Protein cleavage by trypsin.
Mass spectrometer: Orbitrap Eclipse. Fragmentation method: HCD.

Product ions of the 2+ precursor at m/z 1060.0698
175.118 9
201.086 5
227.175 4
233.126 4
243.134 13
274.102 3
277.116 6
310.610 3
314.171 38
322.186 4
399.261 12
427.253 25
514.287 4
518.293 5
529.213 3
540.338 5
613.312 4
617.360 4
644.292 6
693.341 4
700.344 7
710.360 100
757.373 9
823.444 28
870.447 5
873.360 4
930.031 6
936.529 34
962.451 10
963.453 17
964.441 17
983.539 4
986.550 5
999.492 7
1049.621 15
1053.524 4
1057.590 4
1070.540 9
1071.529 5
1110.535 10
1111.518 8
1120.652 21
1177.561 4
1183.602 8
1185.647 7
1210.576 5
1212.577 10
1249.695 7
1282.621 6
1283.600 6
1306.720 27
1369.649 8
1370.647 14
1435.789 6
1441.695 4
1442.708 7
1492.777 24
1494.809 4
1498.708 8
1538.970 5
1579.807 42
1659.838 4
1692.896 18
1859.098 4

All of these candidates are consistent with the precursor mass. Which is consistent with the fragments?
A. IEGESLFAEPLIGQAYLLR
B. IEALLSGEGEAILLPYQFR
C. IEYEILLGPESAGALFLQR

Pick B, IEALLSGEGEAILLPYQFR. Matched b and y ions: 2 for A, 21 for B and 2 for C.

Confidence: almost certain
Assignments:
| m/z | ion |
|---|---|
| 710.360 | y5+ |
| 1579.807 | y14+ |
| 314.171 | b3+ |
| 936.529 | y7+ |
| 823.444 | y6+ |
| 1306.720 | y11+ |
| 427.253 | b4+ |
| 1492.777 | y13+ |
| 1120.652 | y9+ |
| 1692.896 | y15+ |
| 1049.621 | y8+ |
| 243.134 | b2+ |
| 399.261 | a4+ |
| 1070.540 | b11+ |
| 175.118 | y1+ |
| 1183.602 | b12+ |
| 1249.695 | y10+ |
| 999.492 | b10+ |
| 870.447 | b9+ |
| 540.338 | b5+ |
| 201.086 | internal-EA |
| 693.341 | y5-NH3+ |
| 322.186 | y2+ |
| 227.175 | internal-LL |
| 613.312 | y4+ |
| 274.102 | internal-SGE |